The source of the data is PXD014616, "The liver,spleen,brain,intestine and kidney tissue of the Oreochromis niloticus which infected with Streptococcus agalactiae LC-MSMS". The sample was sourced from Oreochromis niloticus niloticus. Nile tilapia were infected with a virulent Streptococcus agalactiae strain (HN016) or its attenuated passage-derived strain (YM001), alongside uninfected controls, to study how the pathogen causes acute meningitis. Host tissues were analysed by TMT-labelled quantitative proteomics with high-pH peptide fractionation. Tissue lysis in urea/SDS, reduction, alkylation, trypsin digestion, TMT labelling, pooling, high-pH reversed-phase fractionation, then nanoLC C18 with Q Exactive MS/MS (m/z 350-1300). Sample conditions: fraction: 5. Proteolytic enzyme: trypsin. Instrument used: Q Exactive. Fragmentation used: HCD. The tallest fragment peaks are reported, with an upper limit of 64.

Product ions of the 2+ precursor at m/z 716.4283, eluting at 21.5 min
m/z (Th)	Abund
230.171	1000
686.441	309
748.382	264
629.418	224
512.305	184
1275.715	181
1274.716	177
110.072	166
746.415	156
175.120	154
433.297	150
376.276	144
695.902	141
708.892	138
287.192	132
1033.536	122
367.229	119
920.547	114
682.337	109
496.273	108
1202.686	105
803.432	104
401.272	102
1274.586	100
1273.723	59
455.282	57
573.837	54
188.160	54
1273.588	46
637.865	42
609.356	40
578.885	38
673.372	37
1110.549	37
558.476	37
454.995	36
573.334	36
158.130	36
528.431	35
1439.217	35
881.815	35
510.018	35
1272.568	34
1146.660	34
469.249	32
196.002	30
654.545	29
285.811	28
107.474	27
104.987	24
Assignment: [+229.1629]-GPAGPHGPVGK[+229.1629], probability 99%
Mods: a TMT 6/10/11-plex tag on the N-terminus and a TMT 6/10/11-plex tag on K11 | Elemental formula: C59[13C]8H108N16[15N]2O16 | Monoisotopic mass: 1430.8400 Da | Precursor mass error: +1.4 ppm | Share of listed intensity explained: 51% | Source protein: Collagen type I alpha 2 (COL1A2, G9M6I6) | Organism: Oreochromis niloticus | Order not shown by the fragments: P2-A3, P8-V9
Peak identities: 110.072 is imm(H), 230.171 is tag ion, 287.192 is b_1, 376.276 is y_1, 433.297 is y_2, 455.282 is b_3, 512.305 is b_4, 573.334 is y_10++, 609.356 is b_5, 629.418 is y_4, 686.441 is y_5, 746.415 is b_6, 803.432 is b_7, 920.547 is y_7